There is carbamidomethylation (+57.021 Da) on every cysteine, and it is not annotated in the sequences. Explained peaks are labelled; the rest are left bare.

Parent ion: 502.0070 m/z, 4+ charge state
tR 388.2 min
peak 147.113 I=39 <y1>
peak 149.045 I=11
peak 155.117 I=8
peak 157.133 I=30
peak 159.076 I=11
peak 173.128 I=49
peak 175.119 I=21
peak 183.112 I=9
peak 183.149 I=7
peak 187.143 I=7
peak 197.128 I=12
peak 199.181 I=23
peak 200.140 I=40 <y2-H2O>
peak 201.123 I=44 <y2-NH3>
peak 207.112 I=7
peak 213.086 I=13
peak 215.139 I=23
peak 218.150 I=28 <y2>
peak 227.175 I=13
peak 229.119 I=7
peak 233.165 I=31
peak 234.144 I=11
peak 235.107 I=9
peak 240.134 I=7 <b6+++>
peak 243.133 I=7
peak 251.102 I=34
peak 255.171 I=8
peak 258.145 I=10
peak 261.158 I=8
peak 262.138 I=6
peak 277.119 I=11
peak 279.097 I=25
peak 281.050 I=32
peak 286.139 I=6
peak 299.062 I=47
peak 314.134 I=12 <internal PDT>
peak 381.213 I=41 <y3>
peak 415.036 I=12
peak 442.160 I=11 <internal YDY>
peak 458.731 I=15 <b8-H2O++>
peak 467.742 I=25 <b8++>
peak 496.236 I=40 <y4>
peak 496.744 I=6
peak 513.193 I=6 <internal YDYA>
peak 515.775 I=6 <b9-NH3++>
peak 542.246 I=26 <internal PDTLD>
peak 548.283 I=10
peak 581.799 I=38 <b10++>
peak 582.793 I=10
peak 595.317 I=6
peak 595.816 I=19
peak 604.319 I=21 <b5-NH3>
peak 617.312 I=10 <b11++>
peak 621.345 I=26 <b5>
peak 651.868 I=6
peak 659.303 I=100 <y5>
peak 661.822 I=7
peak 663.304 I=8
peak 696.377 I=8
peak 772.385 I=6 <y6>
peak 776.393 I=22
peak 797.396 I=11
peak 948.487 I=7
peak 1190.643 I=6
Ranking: {"KHNIQPDTLDALYDYAK": "99%"}
Calculated mass: 2003.9953 Da
Bond coverage: 10 of 16
Protein match: Eukaryotic translation initiation factor 3 subunit E (TRIADDRAFT_50473, B3S263)
Measured neutral mass: 2003.999 Da

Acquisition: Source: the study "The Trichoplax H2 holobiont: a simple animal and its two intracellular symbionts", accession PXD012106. Taxon: Trichoplax sp. H2. Recorded for this sample: material: whole animals. Proteolysis was carried out with trypsin. Spectra were acquired by HCD fragmentation; the instrument was Q Exactive.